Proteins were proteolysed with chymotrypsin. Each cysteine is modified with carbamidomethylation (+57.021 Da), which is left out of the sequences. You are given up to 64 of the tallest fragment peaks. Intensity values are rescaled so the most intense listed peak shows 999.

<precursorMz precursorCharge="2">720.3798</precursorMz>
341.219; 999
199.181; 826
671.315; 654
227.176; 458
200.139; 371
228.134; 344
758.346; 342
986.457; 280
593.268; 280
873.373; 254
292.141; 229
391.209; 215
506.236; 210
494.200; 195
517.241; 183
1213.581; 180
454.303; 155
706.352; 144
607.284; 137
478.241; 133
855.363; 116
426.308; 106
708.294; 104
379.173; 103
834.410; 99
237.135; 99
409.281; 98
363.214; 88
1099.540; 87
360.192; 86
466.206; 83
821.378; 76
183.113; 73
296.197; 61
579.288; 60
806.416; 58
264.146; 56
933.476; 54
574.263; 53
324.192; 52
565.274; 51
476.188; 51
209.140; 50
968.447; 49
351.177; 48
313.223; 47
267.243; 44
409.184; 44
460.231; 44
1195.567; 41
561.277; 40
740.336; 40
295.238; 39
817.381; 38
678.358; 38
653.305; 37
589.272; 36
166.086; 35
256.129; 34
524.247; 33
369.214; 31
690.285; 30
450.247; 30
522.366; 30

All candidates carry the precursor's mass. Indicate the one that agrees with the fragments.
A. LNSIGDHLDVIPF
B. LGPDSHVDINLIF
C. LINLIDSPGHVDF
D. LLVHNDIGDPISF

LINLIDSPGHVDF, option C.

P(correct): 0.99
Peak labels:
mz,ion
166.086,y(1)
517.241,y(4)
574.263,y(5)
671.315,y(6)
758.346,y(7)
873.373,y(8)
986.457,y(9)
1099.540,y(10)
1213.581,y(11)
227.176,b(2)
341.219,b(3)
454.303,b(4)
653.305,y(6)-H2O
740.336,y(7)-H2O
855.363,y(8)-H2O
968.447,y(9)-H2O
1195.567,y(11)-H2O
324.192,b(3)-NH3
199.181,a(2)
313.223,a(3)
426.308,a(4)
200.139,IN-CO internal
209.140,HV-CO internal
228.134,IN internal
237.135,HV internal
292.141,PGH internal
379.173,SPGH internal
391.209,PGHV internal
409.184,GHVD internal
506.236,PGHVD internal